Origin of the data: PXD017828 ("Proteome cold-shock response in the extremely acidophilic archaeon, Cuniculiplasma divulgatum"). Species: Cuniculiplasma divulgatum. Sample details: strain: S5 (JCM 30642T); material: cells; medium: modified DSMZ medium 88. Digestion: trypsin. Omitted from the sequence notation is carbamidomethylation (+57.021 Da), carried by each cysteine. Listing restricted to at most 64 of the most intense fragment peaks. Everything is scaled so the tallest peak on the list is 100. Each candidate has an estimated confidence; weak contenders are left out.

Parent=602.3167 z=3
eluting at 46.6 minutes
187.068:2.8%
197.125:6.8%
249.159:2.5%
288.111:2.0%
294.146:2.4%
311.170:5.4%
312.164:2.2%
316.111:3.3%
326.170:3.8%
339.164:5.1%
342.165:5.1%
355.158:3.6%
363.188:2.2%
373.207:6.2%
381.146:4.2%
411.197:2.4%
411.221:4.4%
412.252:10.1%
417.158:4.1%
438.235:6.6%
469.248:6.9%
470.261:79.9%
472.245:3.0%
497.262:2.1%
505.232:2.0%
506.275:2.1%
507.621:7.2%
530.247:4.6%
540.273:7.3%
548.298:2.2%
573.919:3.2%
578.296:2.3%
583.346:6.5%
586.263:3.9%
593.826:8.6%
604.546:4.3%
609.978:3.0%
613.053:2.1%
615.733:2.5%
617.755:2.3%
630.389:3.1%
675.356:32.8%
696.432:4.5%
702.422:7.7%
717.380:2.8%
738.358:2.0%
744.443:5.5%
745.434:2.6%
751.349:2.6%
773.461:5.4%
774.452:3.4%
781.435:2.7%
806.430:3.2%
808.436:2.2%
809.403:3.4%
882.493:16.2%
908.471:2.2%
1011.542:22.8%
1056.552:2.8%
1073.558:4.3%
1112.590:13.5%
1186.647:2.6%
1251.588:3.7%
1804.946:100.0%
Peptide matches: {"ENIVYLDNAATTQKPK": "very likely"}
Chemical formula: C79H129N21O27
Matched intensity: 38%
Bonds covered: 6 of 15
From protein: Cysteine desulfurase (CPM_0643, A0A1N5TS67)
Residues: 20-35
Species: Cuniculiplasma divulgatum
Annotation:
702.422,y6
773.461,y7
1073.558,y10
1186.647,y11
593.826,y11++
675.356,y12++
781.435,y14++
583.346,y5-H2O
1056.552,y10-NH3
339.164,b3-H2O
438.235,b4-H2O
1804.946,p